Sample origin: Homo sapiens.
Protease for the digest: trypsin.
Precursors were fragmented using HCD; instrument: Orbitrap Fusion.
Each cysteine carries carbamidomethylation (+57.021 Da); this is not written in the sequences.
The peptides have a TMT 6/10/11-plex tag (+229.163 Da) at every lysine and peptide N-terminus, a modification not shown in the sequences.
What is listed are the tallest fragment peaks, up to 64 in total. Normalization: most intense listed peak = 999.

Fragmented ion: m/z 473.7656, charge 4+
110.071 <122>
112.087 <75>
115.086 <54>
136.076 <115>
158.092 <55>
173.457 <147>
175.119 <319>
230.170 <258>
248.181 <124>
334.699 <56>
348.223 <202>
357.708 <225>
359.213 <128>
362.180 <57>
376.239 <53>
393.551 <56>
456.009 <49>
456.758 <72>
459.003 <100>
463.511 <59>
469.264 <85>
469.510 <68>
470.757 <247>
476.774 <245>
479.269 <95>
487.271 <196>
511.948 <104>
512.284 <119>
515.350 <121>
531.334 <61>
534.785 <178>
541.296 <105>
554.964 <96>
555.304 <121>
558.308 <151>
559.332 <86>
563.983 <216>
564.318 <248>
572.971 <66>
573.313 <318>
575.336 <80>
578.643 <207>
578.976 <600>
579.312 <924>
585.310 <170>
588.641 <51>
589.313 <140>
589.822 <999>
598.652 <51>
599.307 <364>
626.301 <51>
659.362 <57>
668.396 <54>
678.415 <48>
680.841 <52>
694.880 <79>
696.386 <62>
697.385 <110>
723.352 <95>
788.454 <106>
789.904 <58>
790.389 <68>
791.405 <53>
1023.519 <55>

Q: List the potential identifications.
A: EQARPEQEYKR (0.99)

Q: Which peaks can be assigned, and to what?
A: 112.09 R-NH3 immonium; 136.08 Y immonium; 158.09 y1-NH3+; 175.12 y1+; 230.17 cleaved tag; 348.22 y3++; 357.71 b4++; 359.21 b1+; 393.55 y7+++; 469.26 y9+++; 469.51 prec-NH3++++; 470.76 b6++; 476.77 y5++; 487.27 b2+; 511.95 y10+++; 512.28 y10+++ 13C; 515.35 y2-NH3+; 534.79 b7++; 541.30 y6++; 558.31 b3+; 573.31 b10+++; 589.82 y7++; 599.31 b8++; 659.36 y8-NH3++; 678.42 y3-NH3+; 680.84 b9++; 694.88 y9-NH3++; 697.39 b4-NH3+